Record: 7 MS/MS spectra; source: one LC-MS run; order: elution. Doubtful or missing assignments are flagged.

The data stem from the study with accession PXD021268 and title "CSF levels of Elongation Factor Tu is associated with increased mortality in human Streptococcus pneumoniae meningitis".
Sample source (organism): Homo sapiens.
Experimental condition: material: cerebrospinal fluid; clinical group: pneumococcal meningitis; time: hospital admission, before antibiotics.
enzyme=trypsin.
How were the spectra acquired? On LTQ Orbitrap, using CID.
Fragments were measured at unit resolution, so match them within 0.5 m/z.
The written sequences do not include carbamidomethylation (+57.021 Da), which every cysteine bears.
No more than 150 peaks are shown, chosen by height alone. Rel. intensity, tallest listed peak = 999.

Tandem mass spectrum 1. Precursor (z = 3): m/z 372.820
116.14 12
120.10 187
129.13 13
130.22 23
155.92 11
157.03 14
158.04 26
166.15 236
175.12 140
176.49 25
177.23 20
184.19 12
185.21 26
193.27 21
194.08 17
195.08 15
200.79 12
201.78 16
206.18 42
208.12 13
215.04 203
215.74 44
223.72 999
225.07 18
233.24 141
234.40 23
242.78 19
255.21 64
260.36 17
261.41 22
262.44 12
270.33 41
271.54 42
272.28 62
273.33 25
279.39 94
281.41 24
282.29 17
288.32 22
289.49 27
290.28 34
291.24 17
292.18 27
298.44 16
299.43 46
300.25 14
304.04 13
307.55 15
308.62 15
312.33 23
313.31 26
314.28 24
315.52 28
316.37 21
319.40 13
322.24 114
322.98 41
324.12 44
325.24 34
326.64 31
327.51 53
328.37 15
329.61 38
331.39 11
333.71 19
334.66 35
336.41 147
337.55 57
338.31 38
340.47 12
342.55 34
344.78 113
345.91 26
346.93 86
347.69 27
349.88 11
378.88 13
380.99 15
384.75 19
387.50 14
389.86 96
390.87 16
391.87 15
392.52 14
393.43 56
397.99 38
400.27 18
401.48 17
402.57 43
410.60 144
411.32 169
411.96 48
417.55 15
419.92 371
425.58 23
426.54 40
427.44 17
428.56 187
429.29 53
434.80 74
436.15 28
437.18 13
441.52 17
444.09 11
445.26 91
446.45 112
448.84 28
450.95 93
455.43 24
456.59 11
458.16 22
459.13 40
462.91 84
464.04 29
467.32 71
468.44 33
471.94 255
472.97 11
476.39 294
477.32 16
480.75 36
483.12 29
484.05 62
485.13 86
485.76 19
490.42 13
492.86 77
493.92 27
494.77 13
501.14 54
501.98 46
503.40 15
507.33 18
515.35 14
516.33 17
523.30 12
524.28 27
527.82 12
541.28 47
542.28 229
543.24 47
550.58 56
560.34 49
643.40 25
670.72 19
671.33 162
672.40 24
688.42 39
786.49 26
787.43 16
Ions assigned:
* 175.12 = y1+
* 166.15 = y2++
* 446.45 = y3+
* 223.72 = y3++
* 485.13 = y7++
* 542.28 = b4+
* 671.33 = b5+
* 471.94 = b7++
* 279.39 = y4-H2O++
* 419.92 = y6-H2O++
* 476.39 = y7-H2O++
* 462.91 = b7-H2O++
* 233.24 = a2+
* 336.41 = b5++ or y5-H2O++
* 120.10 = immonium F
* 543.24 = b4+ M+1
* 672.40 = b5+ M+1
Putative IDs:
- FLENEDRR and a calcium ion in place of two protons (+37.947 Da), position not fixed by the fragments [90%]

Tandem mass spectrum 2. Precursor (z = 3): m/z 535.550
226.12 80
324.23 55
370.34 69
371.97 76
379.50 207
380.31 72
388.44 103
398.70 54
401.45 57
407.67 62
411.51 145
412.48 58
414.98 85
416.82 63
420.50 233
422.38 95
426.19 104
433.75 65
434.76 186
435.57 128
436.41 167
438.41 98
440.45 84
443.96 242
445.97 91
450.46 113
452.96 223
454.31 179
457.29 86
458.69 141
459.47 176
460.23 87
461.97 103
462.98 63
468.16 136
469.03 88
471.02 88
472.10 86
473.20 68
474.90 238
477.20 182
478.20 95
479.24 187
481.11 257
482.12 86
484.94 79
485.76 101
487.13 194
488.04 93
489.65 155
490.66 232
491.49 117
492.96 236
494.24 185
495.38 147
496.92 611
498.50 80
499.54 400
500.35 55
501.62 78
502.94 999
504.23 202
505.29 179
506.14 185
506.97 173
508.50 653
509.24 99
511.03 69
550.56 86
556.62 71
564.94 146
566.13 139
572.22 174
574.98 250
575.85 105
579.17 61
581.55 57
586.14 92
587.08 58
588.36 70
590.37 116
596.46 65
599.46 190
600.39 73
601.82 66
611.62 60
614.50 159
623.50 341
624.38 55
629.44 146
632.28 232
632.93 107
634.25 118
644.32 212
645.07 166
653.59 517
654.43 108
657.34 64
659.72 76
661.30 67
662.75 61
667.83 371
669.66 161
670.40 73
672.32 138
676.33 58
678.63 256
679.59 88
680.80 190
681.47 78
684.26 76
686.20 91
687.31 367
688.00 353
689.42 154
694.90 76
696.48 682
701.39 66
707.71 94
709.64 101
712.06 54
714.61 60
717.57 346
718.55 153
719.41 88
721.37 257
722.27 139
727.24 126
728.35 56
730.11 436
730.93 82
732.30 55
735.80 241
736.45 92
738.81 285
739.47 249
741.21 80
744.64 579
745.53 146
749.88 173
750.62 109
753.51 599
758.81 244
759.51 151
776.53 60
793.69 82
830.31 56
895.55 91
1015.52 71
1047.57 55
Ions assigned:
* 477.20 = y4+
* 590.37 = y5+
* 433.75 = y7++
* 574.98 = y9++
* 632.28 = y10++
* 696.48 = y11++
* 753.51 = y12++
* 502.94 = y12+++
* 457.29 = b4+
* 370.34 = b6++
* 434.76 = b7++
* 508.50 = b8++
* 564.94 = b9++
* 629.44 = b10++
* 730.11 = b12++
* 324.23 = b3-H2O+
* 572.22 = b5+ or y5-H2O+
Putative IDs:
- VNKDDEEFIESNK plus a calcium ion in place of two protons (+37.947 Da), site not determined [90%]

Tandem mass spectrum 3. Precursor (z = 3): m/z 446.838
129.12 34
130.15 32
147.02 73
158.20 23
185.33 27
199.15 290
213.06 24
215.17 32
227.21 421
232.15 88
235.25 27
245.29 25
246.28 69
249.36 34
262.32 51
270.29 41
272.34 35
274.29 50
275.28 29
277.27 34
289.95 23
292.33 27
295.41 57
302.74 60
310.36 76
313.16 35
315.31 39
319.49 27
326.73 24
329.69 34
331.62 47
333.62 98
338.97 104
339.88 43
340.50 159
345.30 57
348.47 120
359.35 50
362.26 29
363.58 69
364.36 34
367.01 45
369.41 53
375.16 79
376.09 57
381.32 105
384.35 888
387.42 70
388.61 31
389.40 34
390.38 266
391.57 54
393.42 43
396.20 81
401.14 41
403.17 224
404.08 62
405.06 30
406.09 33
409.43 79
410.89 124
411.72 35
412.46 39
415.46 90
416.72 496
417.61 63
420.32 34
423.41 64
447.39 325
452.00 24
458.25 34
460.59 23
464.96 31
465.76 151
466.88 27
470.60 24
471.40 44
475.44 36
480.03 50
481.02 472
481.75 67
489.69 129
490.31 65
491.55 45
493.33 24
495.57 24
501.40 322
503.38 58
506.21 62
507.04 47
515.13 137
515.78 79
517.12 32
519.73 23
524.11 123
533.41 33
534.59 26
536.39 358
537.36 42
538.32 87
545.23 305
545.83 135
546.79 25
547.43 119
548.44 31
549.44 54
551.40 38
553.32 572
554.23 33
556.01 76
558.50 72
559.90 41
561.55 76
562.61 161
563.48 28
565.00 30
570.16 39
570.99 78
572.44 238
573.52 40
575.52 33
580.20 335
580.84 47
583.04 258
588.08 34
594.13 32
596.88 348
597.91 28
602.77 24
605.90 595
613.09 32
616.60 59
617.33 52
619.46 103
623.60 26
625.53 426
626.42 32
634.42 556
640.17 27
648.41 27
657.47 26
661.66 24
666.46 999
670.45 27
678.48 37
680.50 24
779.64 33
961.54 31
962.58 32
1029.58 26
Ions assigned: no assignments
Putative IDs: no confident match

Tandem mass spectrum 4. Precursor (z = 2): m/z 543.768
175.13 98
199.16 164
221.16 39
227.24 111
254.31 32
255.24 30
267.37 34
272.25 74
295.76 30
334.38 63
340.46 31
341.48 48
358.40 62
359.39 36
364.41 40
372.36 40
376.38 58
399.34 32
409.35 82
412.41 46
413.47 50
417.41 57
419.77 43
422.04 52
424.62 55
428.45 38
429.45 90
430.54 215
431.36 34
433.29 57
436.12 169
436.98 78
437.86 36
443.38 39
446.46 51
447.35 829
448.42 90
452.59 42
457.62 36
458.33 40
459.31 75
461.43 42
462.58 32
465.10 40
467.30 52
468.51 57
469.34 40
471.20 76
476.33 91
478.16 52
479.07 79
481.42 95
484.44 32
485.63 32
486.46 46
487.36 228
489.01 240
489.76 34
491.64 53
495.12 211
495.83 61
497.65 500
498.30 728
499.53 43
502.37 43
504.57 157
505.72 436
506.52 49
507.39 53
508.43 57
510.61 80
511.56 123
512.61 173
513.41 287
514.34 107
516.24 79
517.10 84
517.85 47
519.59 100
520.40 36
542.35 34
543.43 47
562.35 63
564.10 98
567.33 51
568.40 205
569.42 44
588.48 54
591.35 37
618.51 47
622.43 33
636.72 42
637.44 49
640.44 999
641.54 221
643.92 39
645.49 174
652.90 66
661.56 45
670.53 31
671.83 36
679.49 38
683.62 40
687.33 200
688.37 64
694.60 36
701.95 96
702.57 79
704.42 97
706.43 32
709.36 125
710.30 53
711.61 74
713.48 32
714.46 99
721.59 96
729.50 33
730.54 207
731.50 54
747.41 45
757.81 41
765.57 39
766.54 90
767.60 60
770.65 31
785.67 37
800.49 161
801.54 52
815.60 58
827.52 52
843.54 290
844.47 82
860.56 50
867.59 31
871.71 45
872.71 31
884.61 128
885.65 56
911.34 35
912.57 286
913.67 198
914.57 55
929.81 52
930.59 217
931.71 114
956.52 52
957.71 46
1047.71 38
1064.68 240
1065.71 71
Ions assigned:
* 175.13 = y1+
* 376.38 = y3+
* 447.35 = y4+
* 747.41 = y6+
* 860.56 = y7+
* 487.36 = y8++
* 227.24 = b2+
* 340.46 = b3+
* 640.44 = b5+
* 711.61 = b6+
* 912.57 = b8+
* 843.54 = y7-NH3+
* 622.43 = b5-H2O+
* 199.16 = a2+
* 448.42 = y4+ M+1
* 641.54 = b5+ M+1
* 844.47 = y7-NH3+ M+1
* 913.67 = b8+ M+1
Putative IDs:
- LLIYDASNR + a sodium ion in place of a proton (+21.982 Da) (site open) [90%]

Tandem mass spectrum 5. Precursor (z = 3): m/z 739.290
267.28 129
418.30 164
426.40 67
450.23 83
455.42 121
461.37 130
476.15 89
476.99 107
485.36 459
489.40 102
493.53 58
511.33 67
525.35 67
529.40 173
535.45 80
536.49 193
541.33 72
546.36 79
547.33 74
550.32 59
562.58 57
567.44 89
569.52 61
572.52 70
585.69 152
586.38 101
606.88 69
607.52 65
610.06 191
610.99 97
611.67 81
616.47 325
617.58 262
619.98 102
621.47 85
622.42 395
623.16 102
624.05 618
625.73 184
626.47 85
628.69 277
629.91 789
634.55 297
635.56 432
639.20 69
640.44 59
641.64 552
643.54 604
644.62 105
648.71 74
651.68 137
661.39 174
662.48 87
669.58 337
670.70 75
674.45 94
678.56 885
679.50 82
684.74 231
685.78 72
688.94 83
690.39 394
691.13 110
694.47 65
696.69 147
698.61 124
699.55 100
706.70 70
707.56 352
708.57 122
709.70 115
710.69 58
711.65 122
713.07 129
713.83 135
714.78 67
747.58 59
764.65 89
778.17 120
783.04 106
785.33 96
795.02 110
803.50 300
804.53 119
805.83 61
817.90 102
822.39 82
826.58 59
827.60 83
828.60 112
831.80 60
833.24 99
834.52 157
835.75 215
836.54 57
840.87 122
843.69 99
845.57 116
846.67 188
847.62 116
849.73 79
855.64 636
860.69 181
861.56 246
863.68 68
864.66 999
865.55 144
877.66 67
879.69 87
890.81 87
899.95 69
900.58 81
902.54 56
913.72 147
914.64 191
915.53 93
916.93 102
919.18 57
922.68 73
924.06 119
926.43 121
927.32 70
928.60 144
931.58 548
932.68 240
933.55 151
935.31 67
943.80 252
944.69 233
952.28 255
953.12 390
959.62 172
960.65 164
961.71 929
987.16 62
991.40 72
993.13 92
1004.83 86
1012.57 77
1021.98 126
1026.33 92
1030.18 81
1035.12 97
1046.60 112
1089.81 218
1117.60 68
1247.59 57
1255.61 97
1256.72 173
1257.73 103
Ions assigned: no assignments
Putative IDs: no reliable match

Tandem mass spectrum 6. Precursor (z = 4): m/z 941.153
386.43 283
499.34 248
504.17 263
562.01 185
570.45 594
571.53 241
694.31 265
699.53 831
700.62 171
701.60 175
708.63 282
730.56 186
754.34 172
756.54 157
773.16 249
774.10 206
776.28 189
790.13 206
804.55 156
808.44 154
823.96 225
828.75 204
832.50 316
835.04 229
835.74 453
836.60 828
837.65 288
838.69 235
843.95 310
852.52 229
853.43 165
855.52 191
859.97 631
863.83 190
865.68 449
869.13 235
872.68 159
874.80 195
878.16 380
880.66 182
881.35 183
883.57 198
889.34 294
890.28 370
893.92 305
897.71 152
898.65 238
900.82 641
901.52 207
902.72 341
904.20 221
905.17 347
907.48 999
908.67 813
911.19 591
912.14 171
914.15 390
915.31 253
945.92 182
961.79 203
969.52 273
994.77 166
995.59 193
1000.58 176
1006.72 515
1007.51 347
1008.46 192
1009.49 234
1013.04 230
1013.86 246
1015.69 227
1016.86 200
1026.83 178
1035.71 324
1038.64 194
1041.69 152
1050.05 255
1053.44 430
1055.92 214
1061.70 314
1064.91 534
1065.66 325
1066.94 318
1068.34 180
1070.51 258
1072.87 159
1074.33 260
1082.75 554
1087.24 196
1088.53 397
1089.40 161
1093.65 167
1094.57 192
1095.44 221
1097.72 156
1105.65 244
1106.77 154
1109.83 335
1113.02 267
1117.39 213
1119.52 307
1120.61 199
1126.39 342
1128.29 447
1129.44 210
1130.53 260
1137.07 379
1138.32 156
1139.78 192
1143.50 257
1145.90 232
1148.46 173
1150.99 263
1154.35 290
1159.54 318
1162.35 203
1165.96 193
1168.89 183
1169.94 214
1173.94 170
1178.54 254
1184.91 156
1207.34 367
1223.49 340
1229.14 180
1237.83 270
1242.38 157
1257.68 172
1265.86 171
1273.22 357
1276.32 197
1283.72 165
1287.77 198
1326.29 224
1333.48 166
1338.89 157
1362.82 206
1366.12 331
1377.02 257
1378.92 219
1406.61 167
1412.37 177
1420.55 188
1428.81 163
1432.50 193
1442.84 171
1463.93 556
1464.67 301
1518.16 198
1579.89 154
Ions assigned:
* 386.43 = y3+
* 499.34 = y4+
* 570.45 = y5+
* 699.53 = y6+
* 836.60 = y7+
* 907.48 = y8+
* 1006.72 = y9+
* 1105.65 = y10+
* 1265.86 = y11+
* 1109.83 = y19++
* 1257.68 = y21++
* 911.19 = y23+++
* 832.50 = b7+
* 708.63 = b12++
* 773.16 = b13++
* 1066.94 = b18++
* 1117.39 = b19++
* 1378.92 = b23++
* 1463.93 = b25++
* 1126.39 = b29+++
* 571.53 = y5+ M+1
* 700.62 = y6+ M+1
* 837.65 = y7+ M+1
* 1106.77 = y10+ M+1
Putative IDs:
- YFAHSILTVSEEEWNTGETYTCVVAHEALPNR with a calcium ion in place of two protons (+37.947 Da) (unlocalised) [90%]

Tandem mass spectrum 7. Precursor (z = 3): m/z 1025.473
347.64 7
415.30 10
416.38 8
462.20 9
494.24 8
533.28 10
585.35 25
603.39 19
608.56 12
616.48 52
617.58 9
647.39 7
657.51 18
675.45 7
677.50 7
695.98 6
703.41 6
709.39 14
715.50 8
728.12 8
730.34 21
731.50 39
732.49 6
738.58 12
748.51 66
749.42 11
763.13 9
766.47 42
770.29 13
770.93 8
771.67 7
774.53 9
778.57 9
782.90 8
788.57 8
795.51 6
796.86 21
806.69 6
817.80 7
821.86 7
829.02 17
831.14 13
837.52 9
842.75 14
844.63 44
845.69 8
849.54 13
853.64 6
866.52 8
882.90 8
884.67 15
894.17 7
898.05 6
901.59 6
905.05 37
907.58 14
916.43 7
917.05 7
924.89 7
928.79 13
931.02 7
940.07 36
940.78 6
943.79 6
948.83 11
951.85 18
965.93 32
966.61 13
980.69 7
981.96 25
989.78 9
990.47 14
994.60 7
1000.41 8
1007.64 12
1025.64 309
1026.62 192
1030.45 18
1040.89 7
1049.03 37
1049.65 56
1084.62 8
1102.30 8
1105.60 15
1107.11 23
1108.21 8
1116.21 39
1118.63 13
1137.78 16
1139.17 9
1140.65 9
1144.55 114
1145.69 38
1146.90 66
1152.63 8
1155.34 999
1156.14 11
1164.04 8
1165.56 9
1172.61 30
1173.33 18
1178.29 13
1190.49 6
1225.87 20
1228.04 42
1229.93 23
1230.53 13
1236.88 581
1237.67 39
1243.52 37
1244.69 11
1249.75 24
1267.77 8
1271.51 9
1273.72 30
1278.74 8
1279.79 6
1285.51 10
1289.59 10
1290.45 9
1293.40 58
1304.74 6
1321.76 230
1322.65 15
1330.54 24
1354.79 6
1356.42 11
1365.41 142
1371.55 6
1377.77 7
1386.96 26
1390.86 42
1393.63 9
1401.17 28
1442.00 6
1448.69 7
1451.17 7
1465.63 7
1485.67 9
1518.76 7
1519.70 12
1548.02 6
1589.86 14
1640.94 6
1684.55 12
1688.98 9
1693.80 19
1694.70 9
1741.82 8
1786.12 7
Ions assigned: no assignments
Putative IDs: no reliable match